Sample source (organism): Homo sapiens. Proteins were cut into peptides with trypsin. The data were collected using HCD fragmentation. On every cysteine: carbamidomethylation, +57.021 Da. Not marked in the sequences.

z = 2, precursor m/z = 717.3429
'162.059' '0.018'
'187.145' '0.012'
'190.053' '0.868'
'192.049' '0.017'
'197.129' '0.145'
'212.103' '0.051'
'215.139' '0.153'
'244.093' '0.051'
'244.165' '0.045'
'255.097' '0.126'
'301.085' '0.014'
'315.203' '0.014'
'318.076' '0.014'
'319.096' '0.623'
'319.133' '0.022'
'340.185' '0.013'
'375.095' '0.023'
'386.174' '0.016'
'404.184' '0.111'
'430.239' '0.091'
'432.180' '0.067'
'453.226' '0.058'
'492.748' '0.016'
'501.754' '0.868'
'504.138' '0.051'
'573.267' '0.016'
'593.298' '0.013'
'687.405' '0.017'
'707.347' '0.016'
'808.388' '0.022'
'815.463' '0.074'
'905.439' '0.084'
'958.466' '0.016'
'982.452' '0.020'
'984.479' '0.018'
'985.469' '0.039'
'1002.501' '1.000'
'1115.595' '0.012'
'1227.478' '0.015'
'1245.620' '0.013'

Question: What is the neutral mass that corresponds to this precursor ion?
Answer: Taking the proton mass 1.00728 off the m/z and then multiplying by 2 gives 1432.671 Da.

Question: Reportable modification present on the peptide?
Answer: Reportable modification: yes; acetylation on the N-terminus and oxidation on M1.

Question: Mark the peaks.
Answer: 162.06 -> a1 | 190.05 -> b1 | 255.10 -> b2-CH4SO | 301.09 -> b2-H2O | 319.10 -> b2 | 340.19 -> int(EIP) | 404.18 -> a3 | 430.24 -> y4 | 432.18 -> b3 | 453.23 -> y8^2 | 492.75 -> y9-H2O^2 | 501.75 -> y9^2 | 573.27 -> int(PPTNY) | 593.30 -> y5 | 707.35 -> y6 | 808.39 -> y7 | 905.44 -> y8 | 984.48 -> y9-H2O | 985.47 -> y9-NH3 | 1002.50 -> y9 | 1115.60 -> y10

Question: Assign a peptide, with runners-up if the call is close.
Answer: (+42.01)-M(+15.99)EIPPTNYPASR
Assignment confidence: 99%

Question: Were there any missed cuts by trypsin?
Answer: No missed sites.

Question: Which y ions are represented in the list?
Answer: y4, y5, y6, y7, y8, y9 and y10.